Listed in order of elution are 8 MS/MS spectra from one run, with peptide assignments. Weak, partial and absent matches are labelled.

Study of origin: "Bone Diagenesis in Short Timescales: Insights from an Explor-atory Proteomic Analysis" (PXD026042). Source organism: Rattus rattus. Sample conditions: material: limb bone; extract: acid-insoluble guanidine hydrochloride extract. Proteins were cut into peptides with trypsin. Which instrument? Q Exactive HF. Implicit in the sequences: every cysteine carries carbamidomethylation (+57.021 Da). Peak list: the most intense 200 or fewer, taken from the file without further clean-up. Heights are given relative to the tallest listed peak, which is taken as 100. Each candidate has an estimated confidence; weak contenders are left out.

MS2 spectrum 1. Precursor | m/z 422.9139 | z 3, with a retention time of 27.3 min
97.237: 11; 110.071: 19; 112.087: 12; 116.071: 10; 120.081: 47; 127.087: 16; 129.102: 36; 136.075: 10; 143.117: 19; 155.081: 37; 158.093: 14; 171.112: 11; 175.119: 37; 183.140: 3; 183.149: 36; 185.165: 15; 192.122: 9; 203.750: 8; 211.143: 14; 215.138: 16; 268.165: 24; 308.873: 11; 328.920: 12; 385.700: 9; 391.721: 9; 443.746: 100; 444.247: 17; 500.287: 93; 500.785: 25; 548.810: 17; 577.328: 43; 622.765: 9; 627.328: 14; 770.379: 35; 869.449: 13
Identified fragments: y_1+ +R at 175.119, y_7++ at 443.746, y_8++ +L at 500.287, y_9++ +P at 548.810, y_10++ +G at 577.328, b_2+ +LG at 171.112, b_3+ +P at 268.165, y_1-NH3+ at 158.093, y_5-NH3+ at 627.328, y_6-NH3++ at 385.700, y_7-NH3+ at 869.449, a_2+ at 143.117, int GP-CO at 127.087, int GP at 155.081, int PL-CO at 183.149, int PL at 211.143, imm R-NH3 at 112.087, y_7++ M+1 at 444.247, y_8++ M+1 at 500.785
Best hit: LGPLVE(me)QGRQR [moderate]; alternatively LGPLVEQGR(me)QR [very weak]
The fragments leave the site open.

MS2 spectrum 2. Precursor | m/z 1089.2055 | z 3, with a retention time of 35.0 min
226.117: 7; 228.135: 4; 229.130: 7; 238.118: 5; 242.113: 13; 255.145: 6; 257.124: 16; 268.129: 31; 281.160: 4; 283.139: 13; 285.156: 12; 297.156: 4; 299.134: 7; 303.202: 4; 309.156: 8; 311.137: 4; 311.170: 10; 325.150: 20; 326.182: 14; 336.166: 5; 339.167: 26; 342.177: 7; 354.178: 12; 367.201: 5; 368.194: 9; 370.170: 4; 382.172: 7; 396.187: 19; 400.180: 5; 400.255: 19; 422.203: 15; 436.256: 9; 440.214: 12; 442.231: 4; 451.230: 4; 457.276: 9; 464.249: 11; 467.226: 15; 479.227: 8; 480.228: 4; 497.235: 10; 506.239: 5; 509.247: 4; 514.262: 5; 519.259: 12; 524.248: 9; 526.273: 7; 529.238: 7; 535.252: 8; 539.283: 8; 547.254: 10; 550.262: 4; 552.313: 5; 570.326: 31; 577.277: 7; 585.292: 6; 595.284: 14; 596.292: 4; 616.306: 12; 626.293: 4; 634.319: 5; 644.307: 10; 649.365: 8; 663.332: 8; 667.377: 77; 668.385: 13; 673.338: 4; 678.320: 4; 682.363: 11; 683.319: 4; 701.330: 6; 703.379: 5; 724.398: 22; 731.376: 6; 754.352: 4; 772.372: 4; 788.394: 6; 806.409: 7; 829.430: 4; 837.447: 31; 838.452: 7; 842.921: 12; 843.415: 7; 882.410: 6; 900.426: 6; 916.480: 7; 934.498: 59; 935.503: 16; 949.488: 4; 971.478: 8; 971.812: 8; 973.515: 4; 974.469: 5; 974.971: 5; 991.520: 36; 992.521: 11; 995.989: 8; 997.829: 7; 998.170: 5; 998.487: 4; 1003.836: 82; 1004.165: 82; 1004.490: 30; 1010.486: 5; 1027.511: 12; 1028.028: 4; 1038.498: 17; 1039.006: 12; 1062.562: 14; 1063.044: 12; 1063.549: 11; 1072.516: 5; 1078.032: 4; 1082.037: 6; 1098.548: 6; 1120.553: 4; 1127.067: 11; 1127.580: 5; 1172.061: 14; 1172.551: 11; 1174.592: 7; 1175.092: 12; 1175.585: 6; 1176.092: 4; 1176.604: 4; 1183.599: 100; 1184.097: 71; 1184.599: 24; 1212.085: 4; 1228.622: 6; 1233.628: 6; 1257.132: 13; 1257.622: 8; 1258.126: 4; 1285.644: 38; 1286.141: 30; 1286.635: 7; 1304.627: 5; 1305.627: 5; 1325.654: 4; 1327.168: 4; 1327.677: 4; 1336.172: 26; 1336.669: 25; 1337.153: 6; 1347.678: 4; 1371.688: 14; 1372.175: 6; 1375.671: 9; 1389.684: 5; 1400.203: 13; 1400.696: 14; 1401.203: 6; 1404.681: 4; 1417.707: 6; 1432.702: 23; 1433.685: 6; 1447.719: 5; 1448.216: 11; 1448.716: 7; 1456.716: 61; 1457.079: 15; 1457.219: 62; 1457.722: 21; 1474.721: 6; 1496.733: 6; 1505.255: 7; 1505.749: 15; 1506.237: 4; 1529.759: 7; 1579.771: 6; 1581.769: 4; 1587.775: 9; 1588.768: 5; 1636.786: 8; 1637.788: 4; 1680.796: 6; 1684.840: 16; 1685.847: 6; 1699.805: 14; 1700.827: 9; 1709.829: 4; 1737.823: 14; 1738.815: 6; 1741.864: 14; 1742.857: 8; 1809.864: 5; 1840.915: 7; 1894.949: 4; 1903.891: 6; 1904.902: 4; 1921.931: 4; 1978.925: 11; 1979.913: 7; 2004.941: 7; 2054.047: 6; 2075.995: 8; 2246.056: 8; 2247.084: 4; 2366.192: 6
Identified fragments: y_3+ +VGK at 303.202, y_4+ +P at 400.255, y_5+ +G at 457.276, y_6+ +P(ox) at 570.326, y_7+ +P at 667.377, y_8+ +G at 724.398, y_9+ +P(ox) at 837.447, y_10+ +P at 934.498, y_11+ +G at 991.520, y_12+ +A at 1062.562, y_14+ +GN at 1233.628, y_16+ +PS at 1417.707, y_17+ +G at 1474.721, y_18+ +P(ox) at 1587.775, y_19+ +P at 1684.840, y_19++ at 842.921, y_20+ +G at 1741.864, y_21+ +V at 1840.915, y_23+ +GR at 2054.047, y_24++ +A at 1063.044, y_26++ +GA at 1127.067, y_27+ +P(ox) at 2366.192, y_27++ at 1183.599, y_28++ +F at 1257.132, y_29++ +G at 1285.644, y_30++ +T at 1336.172, y_31++ +A at 1371.688, y_32++ +G at 1400.203, y_33++ +P(ox) at 1456.716, y_34++ +P at 1505.255, b_4+ at 257.124, b_5+ +P at 354.178, b_6+ +P(ox) at 467.226, b_7+ +G at 524.248, b_8+ +A at 595.284, b_11+ +TGF at 900.426, b_19+ at 1581.769, b_34++ at 1433.685, y_27-H2O++ at 1174.592, y_27-NH3++ at 1175.092, y_30-H2O++ at 1327.168, y_33-H2O++ at 1447.719, y_33-NH3++ at 1448.216, y_34-NH3++ at 1496.733, b_5-H2O+ at 336.166, b_7-H2O+ at 506.239, b_8-H2O+ at 577.277, b_9-H2O+ at 678.320, b_11-H2O+ at 882.410, a_4+ at 229.130, a_5+ at 326.182, int AGP at 226.117, int P(ox)GA at 242.113, int GPP(ox) at 268.129, int AAGP at 297.156, int GPSG at 299.134, int GPVG at 311.170, int GPP(ox)G at 325.150, int AGPP(ox) at 339.167, int VGPP(ox) at 367.201, int P(ox)GAAG at 370.170, int P(ox)GATG at 400.180, int PP(ox)GAT at 440.214, int PP(ox)GPV at 464.249, int PP(ox)GATG at 497.235, int P(ox)GAAGR at 526.273, int PP(ox)GPP(ox)G at 535.252, int P(ox)GATGF at 547.254, b_8+ M+1 at 596.292, y_7+ M+1 at 668.385, y_9+ M+1 at 838.452, y_19++ M+1 at 843.415, y_10+ M+1 at 935.503, y_11+ M+1 at 992.521, y_24++ M+1 at 1063.549, y_27-NH3++ M+1 at 1175.585, y_27-NH3++ M+2 at 1176.092, y_27-NH3++ M+3 at 1176.604, y_27++ M+1 at 1184.097, y_27++ M+2 at 1184.599, y_29++ M+1 at 1286.141, y_29++ M+2 at 1286.635, y_30-H2O++ M+1 at 1327.677, y_30++ M+1 at 1336.669, y_32++ M+1 at 1400.696, y_32++ M+2 at 1401.203, y_33-NH3++ M+1 at 1448.716, y_33++ M+1 at 1457.219, y_33++ M+2 at 1457.722, y_34++ M+1 at 1505.749, y_18+ M+1 at 1588.768, y_19+ M+1 at 1685.847, y_20+ M+1 at 1742.857
Best hit: GAAGPP(ox)GATGFP(ox)GAAGRVGPP(ox)GPSGNAGPP(ox)GPP(ox)GPVGK [moderate]; alternatively GAAGPP(ox)GATGFP(ox)GAAGRVGPPGP(ox)SGNAGPP(ox)GPP(ox)GPVGK [very weak]
The fragments leave the site open.

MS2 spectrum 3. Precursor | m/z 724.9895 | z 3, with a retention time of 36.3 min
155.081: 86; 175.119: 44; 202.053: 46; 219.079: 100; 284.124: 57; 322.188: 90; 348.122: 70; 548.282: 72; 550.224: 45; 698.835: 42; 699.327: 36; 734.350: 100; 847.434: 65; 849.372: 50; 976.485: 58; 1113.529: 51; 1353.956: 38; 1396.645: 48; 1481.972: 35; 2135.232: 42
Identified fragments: y_1+ +R at 175.119, y_2+ +F at 322.188, y_4+ +PE at 548.282, y_6+ +GE at 734.350, y_7+ +L at 847.434, y_8+ +E at 976.485, y_9+ +H at 1113.529, y_12+ +PGE at 1396.645, y_12++ at 698.835, b_2+ +AM(ox) at 219.079, b_3+ +E at 348.122, b_2-CH4SO+ at 155.081, b_3-CH4SO+ at 284.124, int PGEHE at 550.224
Best hit: AM(ox)EISDNPGEHELGEPEFR [very strong]
Elemental formula: C91H137N25O35S; Theoretical neutral mass: 2171.9430 Da; Explained intensity: 79%

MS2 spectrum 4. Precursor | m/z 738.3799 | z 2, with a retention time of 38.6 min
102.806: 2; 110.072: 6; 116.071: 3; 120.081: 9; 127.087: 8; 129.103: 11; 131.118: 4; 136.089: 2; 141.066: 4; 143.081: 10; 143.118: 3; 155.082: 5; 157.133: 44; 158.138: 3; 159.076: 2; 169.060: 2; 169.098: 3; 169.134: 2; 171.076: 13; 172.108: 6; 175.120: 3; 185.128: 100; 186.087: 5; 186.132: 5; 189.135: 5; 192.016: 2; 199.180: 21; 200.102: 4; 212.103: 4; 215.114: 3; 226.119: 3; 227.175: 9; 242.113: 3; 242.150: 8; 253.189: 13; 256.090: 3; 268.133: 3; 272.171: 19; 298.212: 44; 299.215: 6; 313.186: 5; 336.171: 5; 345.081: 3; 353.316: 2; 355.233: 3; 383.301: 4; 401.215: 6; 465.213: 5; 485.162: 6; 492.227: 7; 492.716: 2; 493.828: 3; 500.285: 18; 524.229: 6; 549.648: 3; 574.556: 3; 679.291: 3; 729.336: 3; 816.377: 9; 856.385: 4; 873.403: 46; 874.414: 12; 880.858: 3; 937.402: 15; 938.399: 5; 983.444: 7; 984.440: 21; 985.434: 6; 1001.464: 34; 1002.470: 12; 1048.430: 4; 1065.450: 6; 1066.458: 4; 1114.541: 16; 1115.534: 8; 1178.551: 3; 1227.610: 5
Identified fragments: y_1+ +R(me) at 189.135, y_2+ +M(ox) at 336.171, y_3+ +E at 465.213, y_8+ at 937.402, y_10+ +IQ at 1178.551, b_2+ +AL at 185.128, b_3+ +L at 298.212, y_1-NH3+ at 172.108, y_2-CH4SO+ at 272.171, y_3-CH4SO+ at 401.215, y_4-CH4SO+ at 500.285, y_8-CH4SO+ at 873.403, y_9-CH4SO+ at 1001.464, y_9-NH3+ at 1048.430, y_9-H2O++ at 524.229, y_10-CH4SO+ at 1114.541, a_2+ at 157.133, int LIQ at 355.233, a_2+ M+1 at 158.138, b_2+ M+1 at 186.132, b_3+ M+1 at 299.215, y_8-CH4SO+ M+1 at 874.414, y_8+ M+1 at 938.399, y_9-CH4SO+ M+1 at 1002.470
Best hit: ALLIQGSNDVEM(ox)R(me) [strong]; alternatively ALLIQGSNDVE(me)M(ox)R [very weak]
The fragments leave the site open.
Elemental formula: C61H106N18O22S; Theoretical neutral mass: 1474.7450 Da; Explained intensity: 60%

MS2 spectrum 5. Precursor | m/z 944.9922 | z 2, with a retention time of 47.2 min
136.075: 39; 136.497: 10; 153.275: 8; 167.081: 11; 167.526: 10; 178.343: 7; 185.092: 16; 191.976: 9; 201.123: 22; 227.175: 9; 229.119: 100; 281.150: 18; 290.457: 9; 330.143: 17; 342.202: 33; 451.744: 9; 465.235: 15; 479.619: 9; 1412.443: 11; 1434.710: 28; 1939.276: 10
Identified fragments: y_2+ +YV at 281.150, y_4+ +PS at 465.235, y_13+ at 1434.710, b_2+ +VE at 229.119, b_3+ +I at 342.202, a_2+ at 201.123, int PS-H2O at 167.081, int PS at 185.092, int II at 227.175, imm Y at 136.075
Best hit: VEIIANDQGNRITPSYV [strong]
Elemental formula: C82H133N23O28; Theoretical neutral mass: 1887.9690 Da; Explained intensity: 73%

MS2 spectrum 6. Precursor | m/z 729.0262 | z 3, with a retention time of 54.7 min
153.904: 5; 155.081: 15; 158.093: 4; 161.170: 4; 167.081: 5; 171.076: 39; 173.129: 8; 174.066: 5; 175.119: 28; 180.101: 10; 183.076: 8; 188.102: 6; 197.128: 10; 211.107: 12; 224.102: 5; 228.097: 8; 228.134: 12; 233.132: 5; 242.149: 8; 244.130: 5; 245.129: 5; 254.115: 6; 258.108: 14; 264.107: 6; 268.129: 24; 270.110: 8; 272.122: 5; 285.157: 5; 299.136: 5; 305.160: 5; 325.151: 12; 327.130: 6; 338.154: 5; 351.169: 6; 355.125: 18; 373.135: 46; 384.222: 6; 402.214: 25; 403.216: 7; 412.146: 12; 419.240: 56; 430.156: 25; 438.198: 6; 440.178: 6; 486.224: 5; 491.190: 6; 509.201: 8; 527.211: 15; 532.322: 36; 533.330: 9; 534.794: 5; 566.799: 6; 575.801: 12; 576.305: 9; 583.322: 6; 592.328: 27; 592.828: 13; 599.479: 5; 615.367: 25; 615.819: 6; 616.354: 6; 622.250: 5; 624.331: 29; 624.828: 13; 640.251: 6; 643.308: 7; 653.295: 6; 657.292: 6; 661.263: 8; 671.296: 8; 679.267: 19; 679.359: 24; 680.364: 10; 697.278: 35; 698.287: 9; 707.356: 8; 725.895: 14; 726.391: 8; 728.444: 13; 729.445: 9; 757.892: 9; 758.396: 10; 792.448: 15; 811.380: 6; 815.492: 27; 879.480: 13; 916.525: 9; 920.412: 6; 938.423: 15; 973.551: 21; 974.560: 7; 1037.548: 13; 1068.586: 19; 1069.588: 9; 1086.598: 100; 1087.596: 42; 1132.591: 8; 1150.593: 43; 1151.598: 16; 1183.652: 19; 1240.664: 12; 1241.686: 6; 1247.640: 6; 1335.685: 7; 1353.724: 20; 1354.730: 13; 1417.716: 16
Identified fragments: y_1+ +R at 175.119, y_3+ +PF at 419.240, y_4+ +L at 532.322, y_5+ +M(ox) at 679.359, y_6+ +L at 792.448, y_7+ +S at 879.480, y_9+ +GT at 1037.548, y_10+ +P(ox) at 1150.593, y_10++ at 575.801, y_11+ +P at 1247.640, y_11++ at 624.331, y_13+ +P(ox)G at 1417.716, y_14++ +P at 757.892, b_3+ +AGL at 242.149, b_8+ at 671.296, b_11+ +PP(ox)G at 938.423, y_1-NH3+ at 158.093, y_2-NH3+ at 305.160, y_3-NH3+ at 402.214, y_6-CH4SO+ at 728.444, y_8-CH4SO+ at 916.525, y_9-CH4SO+ at 973.551, y_10-CH4SO+ at 1086.598, y_10-H2O+ at 1132.591, y_10-H2O++ at 566.799, y_11-CH4SO+ at 1183.652, y_11-CH4SO++ at 592.328, y_11-NH3++ at 615.819, y_12-CH4SO+ at 1240.664, y_13-CH4SO+ at 1353.724, b_8-H2O+ at 653.295, b_11-H2O+ at 920.412, a_8+ at 643.308, int P(ox)GT-H2O at 254.115, int P(ox)GS at 258.108, int GPP(ox) at 268.129, int DGP at 270.110, int P(ox)GT at 272.122, int GPP(ox)G at 325.151, int P(ox)GSD at 373.135, int P(ox)GSDG at 430.156, int P(ox)GPP(ox)G at 438.198, int P(ox)GSDGP at 527.211, y_3-NH3+ M+1 at 403.216, y_4+ M+1 at 533.330, y_10++ M+1 at 576.305, y_11-CH4SO++ M+1 at 592.828, y_11++ M+1 at 624.828, y_5+ M+1 at 680.364, y_6-CH4SO+ M+1 at 729.445, y_14++ M+1 at 758.396, y_9-CH4SO+ M+1 at 974.560, y_10-CH4SO+ M+1 at 1087.596, y_10+ M+1 at 1151.598, y_13-CH4SO+ M+1 at 1354.730
Best hit: AGLP(ox)GSDGPP(ox)GPP(ox)GTSLM(ox)LPFR [moderate]

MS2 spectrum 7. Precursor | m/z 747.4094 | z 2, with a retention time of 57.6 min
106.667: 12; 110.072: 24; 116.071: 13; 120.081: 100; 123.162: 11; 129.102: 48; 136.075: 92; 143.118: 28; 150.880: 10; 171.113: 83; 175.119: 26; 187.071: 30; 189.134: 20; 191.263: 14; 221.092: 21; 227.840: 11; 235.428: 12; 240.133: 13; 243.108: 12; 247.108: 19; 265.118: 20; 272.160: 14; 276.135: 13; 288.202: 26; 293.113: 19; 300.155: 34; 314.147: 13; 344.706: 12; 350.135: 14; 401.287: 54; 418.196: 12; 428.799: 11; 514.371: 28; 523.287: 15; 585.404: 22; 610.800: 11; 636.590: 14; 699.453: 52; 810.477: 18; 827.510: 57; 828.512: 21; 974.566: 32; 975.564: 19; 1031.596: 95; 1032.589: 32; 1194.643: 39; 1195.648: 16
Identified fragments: y_1+ +R(me) at 189.134, y_2+ +V at 288.202, y_3+ +I at 401.287, y_4+ +L at 514.371, y_5+ +A at 585.404, y_6+ +N at 699.453, y_7+ +Q at 827.510, y_8+ +F at 974.566, y_9+ +G at 1031.596, b_2+ +LG at 171.113, b_3+ +E at 300.155, y_7-NH3+ at 810.477, a_2+ at 143.118, a_3+ at 272.160, int GE at 187.071, int YG at 221.092, int QN at 243.108, int EY-CO at 265.118, int FQ at 276.135, int EY at 293.113, int QNA at 314.147, int GEY at 350.135, imm F at 120.081, imm Y at 136.075, y_7+ M+1 at 828.512, y_8+ M+1 at 975.564
Best hit: LGEYGFQNALIVR(me) [weak]; alternatively LGEYGFQNAILVR(me) [weak]
These differ only by I and L, which have the same mass.

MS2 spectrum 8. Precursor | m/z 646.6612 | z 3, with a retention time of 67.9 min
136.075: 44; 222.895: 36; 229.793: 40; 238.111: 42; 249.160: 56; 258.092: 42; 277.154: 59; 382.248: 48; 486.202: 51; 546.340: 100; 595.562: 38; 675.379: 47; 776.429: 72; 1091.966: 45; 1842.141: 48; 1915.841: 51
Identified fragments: y_4+ at 546.340, y_5+ +E at 675.379, y_6+ +T at 776.429, b_2+ +YI at 277.154, y_3-NH3+ at 382.248, a_2+ at 249.160, int PC at 258.092, int PCLD at 486.202, imm Y at 136.075
Best hit: YIAPCLDSELTEFPLR(me) [very weak]